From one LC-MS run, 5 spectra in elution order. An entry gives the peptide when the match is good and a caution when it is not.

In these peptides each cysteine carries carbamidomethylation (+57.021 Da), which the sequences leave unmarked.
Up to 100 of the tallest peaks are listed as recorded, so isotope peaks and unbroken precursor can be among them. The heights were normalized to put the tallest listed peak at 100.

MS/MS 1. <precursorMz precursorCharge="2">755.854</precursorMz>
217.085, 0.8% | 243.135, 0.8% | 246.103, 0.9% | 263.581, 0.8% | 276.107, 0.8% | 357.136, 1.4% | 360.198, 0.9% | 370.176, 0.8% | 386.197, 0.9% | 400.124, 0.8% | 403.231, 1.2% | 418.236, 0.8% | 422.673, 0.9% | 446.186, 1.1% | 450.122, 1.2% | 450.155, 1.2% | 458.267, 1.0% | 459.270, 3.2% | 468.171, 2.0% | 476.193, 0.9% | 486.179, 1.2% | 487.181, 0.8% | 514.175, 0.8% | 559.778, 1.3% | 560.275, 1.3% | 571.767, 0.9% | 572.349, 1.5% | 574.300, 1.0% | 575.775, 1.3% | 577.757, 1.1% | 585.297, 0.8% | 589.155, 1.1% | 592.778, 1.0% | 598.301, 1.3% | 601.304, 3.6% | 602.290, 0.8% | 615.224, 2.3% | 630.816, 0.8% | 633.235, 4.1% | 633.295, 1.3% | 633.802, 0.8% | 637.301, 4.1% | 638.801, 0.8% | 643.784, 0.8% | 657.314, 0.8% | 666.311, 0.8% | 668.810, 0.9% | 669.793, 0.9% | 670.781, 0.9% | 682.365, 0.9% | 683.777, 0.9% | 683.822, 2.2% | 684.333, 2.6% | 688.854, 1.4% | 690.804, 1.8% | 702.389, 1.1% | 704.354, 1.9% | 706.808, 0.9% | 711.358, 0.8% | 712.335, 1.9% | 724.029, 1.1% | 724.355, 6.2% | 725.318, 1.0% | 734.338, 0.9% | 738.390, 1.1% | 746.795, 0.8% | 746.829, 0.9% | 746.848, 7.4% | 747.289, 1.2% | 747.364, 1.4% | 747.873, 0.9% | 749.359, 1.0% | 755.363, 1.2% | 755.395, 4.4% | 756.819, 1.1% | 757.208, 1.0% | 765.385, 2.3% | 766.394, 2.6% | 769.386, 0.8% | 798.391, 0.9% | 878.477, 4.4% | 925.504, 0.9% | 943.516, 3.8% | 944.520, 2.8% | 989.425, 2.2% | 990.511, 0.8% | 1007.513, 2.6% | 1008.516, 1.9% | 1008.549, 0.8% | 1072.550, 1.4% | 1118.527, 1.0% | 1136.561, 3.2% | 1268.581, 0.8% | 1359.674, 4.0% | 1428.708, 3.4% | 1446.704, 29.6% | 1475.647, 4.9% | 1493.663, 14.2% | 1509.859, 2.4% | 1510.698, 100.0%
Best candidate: SGTEEELKDM[+15.9949]VTR
Reliability: 0.99
Explained peaks: 246.103 = b(3), 357.136 = b(4)-18, 458.267 = y(4)-64, 486.179 = b(5)-18, 559.778 = y(9)-18^2+, 560.275 = y(9)-17^2+, 601.304 = y(10)-64^2+, 615.224 = b(6)-18, 633.235 = b(6), 633.295 = y(10)^2+, 633.802 = y(10)^2+ 13C, 637.301 = y(5), 683.822 = y(11)^2+, 712.335 = y(12)^2+, 746.848 = prec-18^2+, 747.364 = y(6)-18, 765.385 = y(6), 878.477 = y(7), 943.516 = y(8)-64, 944.520 = y(8)-64 13C, 989.425 = b(9), 1007.513 = y(8), 1008.516 = y(8) 13C, 1072.550 = y(9)-64, 1118.527 = y(9)-18, 1136.561 = y(9), 1359.674 = y(12)-64, 1510.698 = prec

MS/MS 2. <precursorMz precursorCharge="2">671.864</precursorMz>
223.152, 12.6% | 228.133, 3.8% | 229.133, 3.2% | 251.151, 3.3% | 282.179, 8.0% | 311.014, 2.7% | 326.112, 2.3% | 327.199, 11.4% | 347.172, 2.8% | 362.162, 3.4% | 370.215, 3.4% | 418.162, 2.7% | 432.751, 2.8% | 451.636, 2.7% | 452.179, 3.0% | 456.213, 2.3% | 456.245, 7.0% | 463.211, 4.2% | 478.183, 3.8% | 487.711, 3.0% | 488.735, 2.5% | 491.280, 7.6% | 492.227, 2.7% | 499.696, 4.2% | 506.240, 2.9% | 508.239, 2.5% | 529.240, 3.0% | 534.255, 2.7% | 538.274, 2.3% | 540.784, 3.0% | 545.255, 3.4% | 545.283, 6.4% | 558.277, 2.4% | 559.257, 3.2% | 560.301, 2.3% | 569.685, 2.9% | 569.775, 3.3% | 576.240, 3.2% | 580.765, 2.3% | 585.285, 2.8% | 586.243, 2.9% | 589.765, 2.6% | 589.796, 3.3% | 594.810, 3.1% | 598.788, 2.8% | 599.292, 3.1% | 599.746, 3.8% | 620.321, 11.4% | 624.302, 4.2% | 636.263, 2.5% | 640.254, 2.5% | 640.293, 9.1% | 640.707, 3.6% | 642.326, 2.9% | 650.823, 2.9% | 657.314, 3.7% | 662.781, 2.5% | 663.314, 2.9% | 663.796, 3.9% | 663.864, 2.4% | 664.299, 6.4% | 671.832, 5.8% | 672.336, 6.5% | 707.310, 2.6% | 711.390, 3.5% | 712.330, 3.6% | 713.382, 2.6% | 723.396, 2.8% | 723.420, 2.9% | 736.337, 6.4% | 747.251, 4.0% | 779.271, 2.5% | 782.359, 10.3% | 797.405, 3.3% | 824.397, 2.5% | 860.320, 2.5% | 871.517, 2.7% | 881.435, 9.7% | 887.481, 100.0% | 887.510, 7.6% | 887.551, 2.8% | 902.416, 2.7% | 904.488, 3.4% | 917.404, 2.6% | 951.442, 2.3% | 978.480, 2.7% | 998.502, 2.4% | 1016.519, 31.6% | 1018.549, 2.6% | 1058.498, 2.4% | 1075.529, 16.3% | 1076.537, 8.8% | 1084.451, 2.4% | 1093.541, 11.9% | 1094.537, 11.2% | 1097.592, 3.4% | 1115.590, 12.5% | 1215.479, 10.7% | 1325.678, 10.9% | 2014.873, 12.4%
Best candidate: LNVEPAVETSGVK
Reliability: 0.99
Explained peaks: 228.133 = b(2), 327.199 = b(3), 456.245 = b(4), 491.280 = y(5), 585.285 = internal PAVETS, 620.321 = y(6), 723.396 = b(7), 887.481 = y(9), 998.502 = y(10)-18, 1016.519 = y(10), 1097.592 = y(11)-18, 1115.590 = y(11)

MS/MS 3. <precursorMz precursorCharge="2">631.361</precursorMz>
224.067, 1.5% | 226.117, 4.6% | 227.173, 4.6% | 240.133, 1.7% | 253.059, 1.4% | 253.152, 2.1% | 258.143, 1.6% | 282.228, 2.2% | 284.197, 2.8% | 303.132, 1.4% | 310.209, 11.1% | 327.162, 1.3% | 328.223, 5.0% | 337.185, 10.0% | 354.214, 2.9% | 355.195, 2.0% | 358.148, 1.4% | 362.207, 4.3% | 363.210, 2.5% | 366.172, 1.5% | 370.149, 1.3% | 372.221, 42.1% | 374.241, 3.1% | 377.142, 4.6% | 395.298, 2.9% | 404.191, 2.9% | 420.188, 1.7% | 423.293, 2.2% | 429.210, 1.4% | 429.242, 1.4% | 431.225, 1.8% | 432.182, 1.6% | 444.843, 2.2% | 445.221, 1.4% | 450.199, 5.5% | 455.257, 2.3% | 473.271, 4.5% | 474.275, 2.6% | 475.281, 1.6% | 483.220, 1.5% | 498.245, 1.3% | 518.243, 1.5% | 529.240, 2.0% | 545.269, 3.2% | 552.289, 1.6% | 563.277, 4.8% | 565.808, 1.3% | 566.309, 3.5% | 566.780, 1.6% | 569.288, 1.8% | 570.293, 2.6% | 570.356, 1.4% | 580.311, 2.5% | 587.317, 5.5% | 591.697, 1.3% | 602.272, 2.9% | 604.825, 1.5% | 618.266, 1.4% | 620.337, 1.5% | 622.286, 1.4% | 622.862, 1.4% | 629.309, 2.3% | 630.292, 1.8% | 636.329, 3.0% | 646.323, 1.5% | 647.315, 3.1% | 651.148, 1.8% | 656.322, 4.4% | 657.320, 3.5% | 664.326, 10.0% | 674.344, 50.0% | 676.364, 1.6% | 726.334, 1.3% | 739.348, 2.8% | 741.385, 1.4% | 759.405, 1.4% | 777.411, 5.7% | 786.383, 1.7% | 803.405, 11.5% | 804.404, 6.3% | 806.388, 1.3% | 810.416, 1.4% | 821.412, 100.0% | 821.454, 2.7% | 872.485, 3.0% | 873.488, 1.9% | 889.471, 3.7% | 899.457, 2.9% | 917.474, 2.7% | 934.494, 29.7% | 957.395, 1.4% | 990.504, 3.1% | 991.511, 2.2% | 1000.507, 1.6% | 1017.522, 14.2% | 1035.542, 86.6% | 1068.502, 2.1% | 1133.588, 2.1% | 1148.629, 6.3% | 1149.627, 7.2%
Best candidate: IITLFSNTPQK
Reliability: 0.99
Explained peaks: 226.117 = internal PQ, 227.173 = b(2), 258.143 = y(2)-17, 310.209 = b(3)-18, 328.223 = b(3), 354.214 = y(3)-18, 355.195 = y(3)-17, 362.207 = internal TLF, 372.221 = y(3), 423.293 = b(4)-18, 450.199 = internal FSNT, 455.257 = y(4)-18, 473.271 = y(4), 474.275 = y(4) 13C, 475.281 = y(4) 13C2, 565.808 = y(10)-18^2+, 566.309 = y(10)-17^2+, 570.293 = y(5)-17, 570.356 = b(5)-18, 587.317 = y(5), 674.344 = y(6), 803.405 = y(7)-18, 804.404 = y(7)-18 13C, 821.412 = y(7), 872.485 = b(8)-18, 873.488 = b(8)-18 13C, 917.474 = y(8)-17, 934.494 = y(8), 1017.522 = y(9)-18, 1035.542 = y(9), 1148.629 = y(10), 1149.627 = y(10) 13C

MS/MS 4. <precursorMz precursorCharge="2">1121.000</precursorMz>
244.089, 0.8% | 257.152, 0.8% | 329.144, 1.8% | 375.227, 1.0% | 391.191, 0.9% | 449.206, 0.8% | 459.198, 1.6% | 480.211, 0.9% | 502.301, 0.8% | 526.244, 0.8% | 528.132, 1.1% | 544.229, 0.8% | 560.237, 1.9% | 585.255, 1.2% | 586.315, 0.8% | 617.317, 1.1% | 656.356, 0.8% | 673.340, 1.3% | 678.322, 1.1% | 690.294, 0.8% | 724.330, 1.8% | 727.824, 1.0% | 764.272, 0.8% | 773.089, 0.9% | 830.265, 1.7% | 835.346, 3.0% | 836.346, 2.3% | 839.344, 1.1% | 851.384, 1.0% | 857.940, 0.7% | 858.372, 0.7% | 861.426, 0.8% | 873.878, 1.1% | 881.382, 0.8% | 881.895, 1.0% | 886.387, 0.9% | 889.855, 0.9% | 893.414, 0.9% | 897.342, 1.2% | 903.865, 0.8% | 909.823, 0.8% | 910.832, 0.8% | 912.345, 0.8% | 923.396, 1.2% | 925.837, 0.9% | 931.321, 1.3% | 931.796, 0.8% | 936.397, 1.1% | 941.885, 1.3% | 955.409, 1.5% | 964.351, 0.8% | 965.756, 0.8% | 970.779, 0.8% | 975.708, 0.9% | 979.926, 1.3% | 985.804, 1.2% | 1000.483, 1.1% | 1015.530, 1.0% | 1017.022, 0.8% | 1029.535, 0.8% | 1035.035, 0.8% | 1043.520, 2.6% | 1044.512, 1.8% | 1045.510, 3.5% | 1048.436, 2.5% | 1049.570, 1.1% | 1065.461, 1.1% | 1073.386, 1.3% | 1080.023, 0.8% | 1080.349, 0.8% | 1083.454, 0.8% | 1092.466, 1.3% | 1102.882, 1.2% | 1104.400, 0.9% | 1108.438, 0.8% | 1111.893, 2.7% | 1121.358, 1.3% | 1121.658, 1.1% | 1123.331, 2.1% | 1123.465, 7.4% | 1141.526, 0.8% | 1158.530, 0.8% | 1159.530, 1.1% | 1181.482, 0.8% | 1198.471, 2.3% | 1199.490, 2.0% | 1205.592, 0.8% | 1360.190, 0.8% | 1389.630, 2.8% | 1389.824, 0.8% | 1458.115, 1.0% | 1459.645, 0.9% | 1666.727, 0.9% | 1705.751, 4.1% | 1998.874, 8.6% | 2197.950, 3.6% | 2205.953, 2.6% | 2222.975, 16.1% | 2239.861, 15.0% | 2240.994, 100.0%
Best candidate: QAEFTFETEDPSWSQDPVK
Reliability: 0.60
Runners-up: other (confidence 0.40)
Explained peaks: 329.144 = b(3), 560.237 = b(5)-17, 586.315 = y(5), 673.340 = y(6), 724.330 = b(6), 835.346 = b(7)-18, 836.346 = b(7)-18 13C, 936.397 = b(8)-18, 1043.520 = y(9), 1048.436 = y(18)-17^2+, 1065.461 = b(9)-18, 1083.454 = b(9), 1141.526 = y(10)-17, 1158.530 = y(10), 1159.530 = y(10) 13C, 1198.471 = b(10), 2240.994 = prec

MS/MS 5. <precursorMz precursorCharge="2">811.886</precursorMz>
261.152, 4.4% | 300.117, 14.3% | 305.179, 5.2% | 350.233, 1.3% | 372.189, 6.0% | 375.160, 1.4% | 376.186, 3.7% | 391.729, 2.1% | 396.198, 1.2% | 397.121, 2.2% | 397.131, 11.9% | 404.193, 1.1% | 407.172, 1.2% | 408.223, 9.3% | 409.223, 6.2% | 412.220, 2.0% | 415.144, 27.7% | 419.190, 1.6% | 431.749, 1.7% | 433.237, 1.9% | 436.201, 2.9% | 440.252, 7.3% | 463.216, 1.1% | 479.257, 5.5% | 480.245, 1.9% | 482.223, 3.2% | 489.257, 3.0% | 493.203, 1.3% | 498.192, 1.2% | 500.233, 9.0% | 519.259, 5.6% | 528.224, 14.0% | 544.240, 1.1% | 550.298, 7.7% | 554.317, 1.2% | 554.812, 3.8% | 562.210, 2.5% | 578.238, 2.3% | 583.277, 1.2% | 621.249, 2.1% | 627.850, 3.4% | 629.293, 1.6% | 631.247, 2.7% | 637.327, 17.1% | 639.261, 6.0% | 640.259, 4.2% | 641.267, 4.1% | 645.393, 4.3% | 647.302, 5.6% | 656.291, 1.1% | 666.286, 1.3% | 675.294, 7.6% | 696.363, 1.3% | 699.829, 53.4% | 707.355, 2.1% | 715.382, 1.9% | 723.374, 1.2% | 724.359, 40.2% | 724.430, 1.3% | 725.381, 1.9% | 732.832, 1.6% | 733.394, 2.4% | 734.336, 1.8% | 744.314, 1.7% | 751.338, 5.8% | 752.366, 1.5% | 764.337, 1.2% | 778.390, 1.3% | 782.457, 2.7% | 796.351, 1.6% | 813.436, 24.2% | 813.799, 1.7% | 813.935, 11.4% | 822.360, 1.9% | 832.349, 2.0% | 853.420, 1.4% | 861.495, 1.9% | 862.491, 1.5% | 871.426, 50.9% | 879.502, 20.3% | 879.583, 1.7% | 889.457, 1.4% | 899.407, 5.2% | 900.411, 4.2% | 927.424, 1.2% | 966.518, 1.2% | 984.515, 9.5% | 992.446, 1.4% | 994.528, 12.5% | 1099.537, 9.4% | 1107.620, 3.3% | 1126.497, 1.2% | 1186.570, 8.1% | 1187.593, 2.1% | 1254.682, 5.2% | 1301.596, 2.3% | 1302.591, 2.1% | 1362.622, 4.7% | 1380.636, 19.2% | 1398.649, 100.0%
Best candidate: [-17.0265]-QIPDSDLFSSAAFGGK
Reliability: 0.99
Explained peaks: 261.152 = y(3), 300.117 = internal PDS, 376.186 = internal DLF, 408.223 = y(4), 415.144 = internal PDSD, 419.190 = b(4)-18, 463.216 = internal SDLF, 479.257 = y(5), 528.224 = internal PDSDL, 550.298 = y(6), 621.249 = b(6)-18, 637.327 = y(7), 639.261 = b(6), 640.259 = b(6) 13C, 675.294 = internal PDSDLF, 699.829 = y(14)^2+, 724.359 = y(8), 734.336 = b(7)-18, 853.420 = y(9)-18, 871.426 = y(9), 899.407 = b(8), 900.411 = b(8) 13C, 984.515 = y(10), 1099.537 = y(11), 1126.497 = b(11)-18, 1186.570 = y(12), 1301.596 = y(13), 1302.591 = y(13) 13C, 1362.622 = b(13), 1380.636 = y(14)-18, 1398.649 = y(14)

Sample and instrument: Cleaved with trypsin. Data acquired on timsTOF Pro.